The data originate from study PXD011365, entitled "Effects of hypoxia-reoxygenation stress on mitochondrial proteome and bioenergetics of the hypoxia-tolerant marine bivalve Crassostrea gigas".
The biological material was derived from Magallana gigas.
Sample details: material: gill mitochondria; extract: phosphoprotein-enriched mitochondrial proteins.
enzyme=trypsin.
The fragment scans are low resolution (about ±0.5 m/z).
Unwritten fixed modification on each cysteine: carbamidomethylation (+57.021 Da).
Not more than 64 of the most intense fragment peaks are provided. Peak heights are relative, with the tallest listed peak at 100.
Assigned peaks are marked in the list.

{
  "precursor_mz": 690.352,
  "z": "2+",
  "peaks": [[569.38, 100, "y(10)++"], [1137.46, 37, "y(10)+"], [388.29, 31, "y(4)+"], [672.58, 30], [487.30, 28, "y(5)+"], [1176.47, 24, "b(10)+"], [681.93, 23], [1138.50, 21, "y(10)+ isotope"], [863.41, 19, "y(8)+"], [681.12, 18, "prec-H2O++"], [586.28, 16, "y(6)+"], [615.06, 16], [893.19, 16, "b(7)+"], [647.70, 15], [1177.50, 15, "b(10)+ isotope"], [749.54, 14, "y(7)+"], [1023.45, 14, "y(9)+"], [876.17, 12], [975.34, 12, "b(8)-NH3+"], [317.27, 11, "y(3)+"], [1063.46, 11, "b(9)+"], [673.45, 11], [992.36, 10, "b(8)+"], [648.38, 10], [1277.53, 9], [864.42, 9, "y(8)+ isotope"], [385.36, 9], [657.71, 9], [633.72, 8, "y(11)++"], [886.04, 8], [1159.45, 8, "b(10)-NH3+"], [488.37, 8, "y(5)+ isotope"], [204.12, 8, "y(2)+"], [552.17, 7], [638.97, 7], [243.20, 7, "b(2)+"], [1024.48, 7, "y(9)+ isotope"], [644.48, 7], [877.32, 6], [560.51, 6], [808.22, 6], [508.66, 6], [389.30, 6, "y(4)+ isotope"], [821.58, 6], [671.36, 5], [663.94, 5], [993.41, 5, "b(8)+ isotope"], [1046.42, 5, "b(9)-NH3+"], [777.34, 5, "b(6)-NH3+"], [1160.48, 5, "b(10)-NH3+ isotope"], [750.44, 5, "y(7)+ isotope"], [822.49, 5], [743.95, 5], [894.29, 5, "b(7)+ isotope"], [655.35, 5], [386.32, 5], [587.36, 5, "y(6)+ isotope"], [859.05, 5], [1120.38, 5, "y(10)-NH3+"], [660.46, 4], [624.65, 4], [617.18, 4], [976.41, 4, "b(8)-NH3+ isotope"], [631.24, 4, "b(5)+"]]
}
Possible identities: {"LENCNYVVALGK": 0.99}
Mods: only the fixed ones; Formula: C60H98N16O19S; Matched intensity: 67%; Bonds covered: 10 of 11; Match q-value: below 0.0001; Observed mass: 1378.689 Da; Stretches of unproven order: G11-K12